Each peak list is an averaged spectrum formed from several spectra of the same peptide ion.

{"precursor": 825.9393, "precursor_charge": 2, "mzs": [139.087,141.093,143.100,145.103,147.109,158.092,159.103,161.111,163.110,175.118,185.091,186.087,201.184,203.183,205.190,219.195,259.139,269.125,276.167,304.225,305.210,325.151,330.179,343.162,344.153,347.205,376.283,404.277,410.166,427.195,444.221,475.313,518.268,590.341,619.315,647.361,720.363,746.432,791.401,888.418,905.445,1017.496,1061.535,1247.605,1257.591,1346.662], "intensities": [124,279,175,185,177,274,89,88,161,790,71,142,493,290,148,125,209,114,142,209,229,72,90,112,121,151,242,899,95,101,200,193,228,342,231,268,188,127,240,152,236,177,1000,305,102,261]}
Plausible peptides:
1. [+304.2054]-VADGVNATTGNATR: 0.99
Modified residues: an iTRAQ 8-plex tag on the N-terminus; Formula: C60[13C]7H115N22[15N]O25; Calculated monoisotopic mass: 1649.8640 Da; Share of listed intensity explained: 67%; Bonds covered: 12 of 13; Source protein: Thylakoid lumenal 15 kDa protein 1, chloroplastic (At2g44920, O22160); Protein positions: 205-218; Taxon: Arabidopsis thaliana; Residues the ladder does not order: G10-N11
Peak identities: 175.118 (y1) | 276.167 (y2) | 347.205 (y3) | 518.268 (y5) | 619.315 (y6) | 720.363 (y7) | 791.401 (y8) | 905.445 (y9) | 1061.535 (y11) | 1247.605 (y13) | 404.277 (b1) | 475.313 (b2) | 590.341 (b3) | 647.361 (b4) | 746.432 (b5) | 158.092 (y1-NH3) | 259.139 (y2-NH3) | 330.179 (y3-NH3) | 444.221 (y4-NH3) | 888.418 (y9-NH3) | 376.283 (a1) | 186.087 (internal-NA) | 343.162 (internal-ADGV) | 344.153 (internal-TGNA) | 305.210 (intact tag)

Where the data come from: Organism(s): Arabidopsis thaliana. Note that fragmentation was by HCD.